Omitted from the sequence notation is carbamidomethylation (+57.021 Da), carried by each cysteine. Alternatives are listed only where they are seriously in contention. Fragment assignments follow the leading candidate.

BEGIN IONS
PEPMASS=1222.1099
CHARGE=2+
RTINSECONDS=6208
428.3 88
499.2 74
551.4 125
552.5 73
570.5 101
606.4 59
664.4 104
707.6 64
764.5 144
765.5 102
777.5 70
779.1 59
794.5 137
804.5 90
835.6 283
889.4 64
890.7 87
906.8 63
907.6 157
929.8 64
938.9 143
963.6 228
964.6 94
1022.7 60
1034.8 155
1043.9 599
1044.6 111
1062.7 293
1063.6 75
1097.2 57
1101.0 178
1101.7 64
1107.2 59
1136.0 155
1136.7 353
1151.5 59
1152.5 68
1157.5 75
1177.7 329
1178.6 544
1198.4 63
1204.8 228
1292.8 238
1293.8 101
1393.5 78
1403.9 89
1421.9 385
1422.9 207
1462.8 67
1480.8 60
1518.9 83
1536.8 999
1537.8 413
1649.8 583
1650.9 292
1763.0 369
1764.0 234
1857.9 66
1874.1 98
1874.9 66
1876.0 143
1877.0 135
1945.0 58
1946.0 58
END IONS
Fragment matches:
* 428.3 = y4
* 570.5 = y6 +AA
* 707.6 = y7 +H
* 764.5 = y8 +G
* 835.6 = y9 +A
* 963.6 = y10 +Q
* 1062.7 = y11 +V
* 1177.7 = y12 +D
* 1292.8 = y13 +D
* 1421.9 = y14 +E
* 1536.8 = y15 +D
* 1649.8 = y16 +I
* 1763.0 = y17 +L
* 1876.0 = y18 +L
* 938.9 = y18^2
* 1043.9 = y20^2 +PI
* 1101.0 = y21^2 +N
* 794.5 = b8
* 907.6 = b9 +I
* 1022.7 = b10 +D
* 1480.8 = b14
* 1874.1 = b18
* 1945.0 = b19 +A
* 1101.7 = b22^2 +ASV
* 929.8 = y18-H2O^2
* 1034.8 = y20-H2O^2
* 551.4 = b6-NH3
* 664.4 = b7-NH3
* 777.5 = b8-NH3
* 890.7 = b9-NH3
* 1462.8 = b14-H2O
* 964.6 = y10+i
* 1063.6 = y11+i
* 1293.8 = y13+i
* 1422.9 = y14+i
* 1537.8 = y15+i
* 1650.9 = y16+i
* 1764.0 = y17+i
* 1874.9 = b18+i
* 1877.0 = y18+i
* 1946.0 = b19+i
Candidate: GDANPILLIDEDDVQAGHAASVGR[+10.0083] (99%)
Mods: a heavy SILAC label on R24; Elemental formula: C96[13C]6H165N27[15N]4O38; Error: +1.6 ppm; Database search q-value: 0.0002; Source protein: FeS assembly protein SufD (sufD, A0A0H3KFA1); Organism: Staphylococcus aureus; Measured neutral mass: 2442.205 Da; Order not fixed by the main ion series: G1-A3, P5-I6, S21-V22, G23-R24

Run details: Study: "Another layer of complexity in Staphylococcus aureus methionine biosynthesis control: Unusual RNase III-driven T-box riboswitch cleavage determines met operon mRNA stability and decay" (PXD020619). The sample was prepared from Staphylococcus aureus subsp. aureus str. Newman. The digestion used trypsin. Fragmentation type: CID. Fragments were measured at unit resolution, so match them within 0.5 m/z.